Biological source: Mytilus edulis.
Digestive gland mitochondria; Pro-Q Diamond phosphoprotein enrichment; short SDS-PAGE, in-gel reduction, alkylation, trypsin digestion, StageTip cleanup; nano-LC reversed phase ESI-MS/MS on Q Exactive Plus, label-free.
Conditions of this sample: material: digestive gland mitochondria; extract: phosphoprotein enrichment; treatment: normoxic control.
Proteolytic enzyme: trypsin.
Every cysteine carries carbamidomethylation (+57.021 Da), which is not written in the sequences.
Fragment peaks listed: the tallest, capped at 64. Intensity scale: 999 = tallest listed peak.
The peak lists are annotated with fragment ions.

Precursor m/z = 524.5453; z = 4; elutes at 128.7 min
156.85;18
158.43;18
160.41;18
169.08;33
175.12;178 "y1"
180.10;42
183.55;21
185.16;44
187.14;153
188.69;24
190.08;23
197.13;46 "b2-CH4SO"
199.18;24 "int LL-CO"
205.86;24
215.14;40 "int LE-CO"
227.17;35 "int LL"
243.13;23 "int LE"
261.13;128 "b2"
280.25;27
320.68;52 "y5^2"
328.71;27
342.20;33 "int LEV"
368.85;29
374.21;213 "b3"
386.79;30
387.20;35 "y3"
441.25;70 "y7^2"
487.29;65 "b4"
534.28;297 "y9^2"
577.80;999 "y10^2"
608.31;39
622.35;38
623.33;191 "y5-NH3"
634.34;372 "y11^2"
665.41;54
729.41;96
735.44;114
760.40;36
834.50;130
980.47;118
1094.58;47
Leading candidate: LM(ox)LLLEVISGEQLPRPDR (99%)
Formula: C92H159N25O28S
Error: +0.7 ppm
Explained intensity: 70%
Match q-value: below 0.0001
Observed mass: 2094.152 Da